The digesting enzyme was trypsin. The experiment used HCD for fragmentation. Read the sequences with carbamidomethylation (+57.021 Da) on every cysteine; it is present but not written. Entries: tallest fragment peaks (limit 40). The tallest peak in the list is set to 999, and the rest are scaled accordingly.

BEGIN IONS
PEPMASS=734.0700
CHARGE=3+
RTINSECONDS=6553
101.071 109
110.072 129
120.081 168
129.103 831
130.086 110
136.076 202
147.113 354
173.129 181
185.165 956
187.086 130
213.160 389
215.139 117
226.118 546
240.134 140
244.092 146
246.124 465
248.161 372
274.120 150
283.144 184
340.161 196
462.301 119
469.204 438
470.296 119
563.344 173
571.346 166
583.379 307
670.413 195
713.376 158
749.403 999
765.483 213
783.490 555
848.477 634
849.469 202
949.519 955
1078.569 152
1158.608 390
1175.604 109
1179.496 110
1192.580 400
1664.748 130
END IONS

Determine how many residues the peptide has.
Peptide length = 20 residues.

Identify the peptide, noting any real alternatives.
LVEKLSLPQNETVADTTLTK (high)

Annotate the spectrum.
101.071 [Q immonium]; 129.103 [y1-H2O]; 130.086 [y1-NH3]; 147.113 [y1]; 185.165 [a2]; 213.160 [b2]; 215.139 [TL internal]; 226.118 [PQ internal]; 244.092 [NE internal]; 248.161 [y2]; 340.161 [PQN internal]; 469.204 [PQNE internal]; 470.296 [b4]; 563.344 [y5]; 583.379 [b5]; 670.413 [b6]; 749.403 [y7]; 765.483 [b7-H2O]; 783.490 [b7]; 848.477 [y8]; 949.519 [y9]; 1078.569 [y10]

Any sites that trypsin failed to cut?
1, after K4.